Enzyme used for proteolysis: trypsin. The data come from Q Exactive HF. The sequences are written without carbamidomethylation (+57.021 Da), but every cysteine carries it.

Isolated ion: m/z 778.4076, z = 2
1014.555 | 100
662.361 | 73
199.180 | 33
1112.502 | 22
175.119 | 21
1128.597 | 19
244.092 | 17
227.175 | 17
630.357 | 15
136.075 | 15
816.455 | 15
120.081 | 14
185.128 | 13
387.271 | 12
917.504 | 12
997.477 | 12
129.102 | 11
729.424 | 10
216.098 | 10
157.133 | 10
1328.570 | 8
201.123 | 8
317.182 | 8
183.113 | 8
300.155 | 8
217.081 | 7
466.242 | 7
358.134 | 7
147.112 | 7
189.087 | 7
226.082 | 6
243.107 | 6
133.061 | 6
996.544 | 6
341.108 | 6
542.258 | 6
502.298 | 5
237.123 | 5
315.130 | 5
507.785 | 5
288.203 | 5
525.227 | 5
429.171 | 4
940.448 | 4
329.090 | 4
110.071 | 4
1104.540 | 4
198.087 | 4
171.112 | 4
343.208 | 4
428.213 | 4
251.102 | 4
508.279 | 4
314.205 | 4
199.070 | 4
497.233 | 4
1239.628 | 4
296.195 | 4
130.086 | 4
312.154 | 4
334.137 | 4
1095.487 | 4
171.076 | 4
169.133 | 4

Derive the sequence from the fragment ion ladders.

From precursor m/z 778.4076 and charge 2+, the neutral mass comes to 1554.801 Da.

The y series is read from the C-terminus and starts from water plus a proton (19.018):
y1 175.119: +156.101 = R
y2 288.203: +113.084 = L/I
y3 387.271: +99.068 = V
y4 502.298: +115.027 = D
y5 630.357: +128.059 = Q
y6 729.424: +99.067 = V
y7 816.455: +87.031 = S
y8 917.504: +101.049 = T
y9 1014.555: +97.051 = P
y10 1128.597: +114.042 = N
The whole peptide (MH+) lies 427.21 above the last y ion, matching residues left unassigned

b ladder, starting at 1.007 for a proton, read from the N-terminus:
b2 185.128: +184.121 = maybe A + L/I; order not shown
b3 300.155: +115.027 = D
b4 428.213: +128.058 = Q
b5 542.258: +114.045 = N

Reading, N- to C-terminus: [184.121]DQNPTSVQDVLR (unresolved stretches are given as masses). L is written for L/I.

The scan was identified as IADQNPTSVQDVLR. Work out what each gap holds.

184.121 = IA (calculated 184.121)
The peptide's calculated mass is 1554.800 Da.

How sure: 99%
Assigned peaks: a2 157.133; internal TS-H2O 171.076; y1 175.119; b2 185.128; internal TS 189.087; internal DQ-CO 216.098; internal QN 243.107; internal DQ 244.092; y2 288.203; b3 300.155; internal ADQ 315.130; internal DQN 358.134; y3 387.271; b4 428.213; internal ADQN 429.171; y4 502.298; y9 2+ 507.785; b5-NH3 525.227; b5 542.258; y5 630.357; y6 729.424; y7 816.455; y8 917.504; y9-H2O 996.544; y9 1014.555; y10 1128.597; y11-NH3 1239.628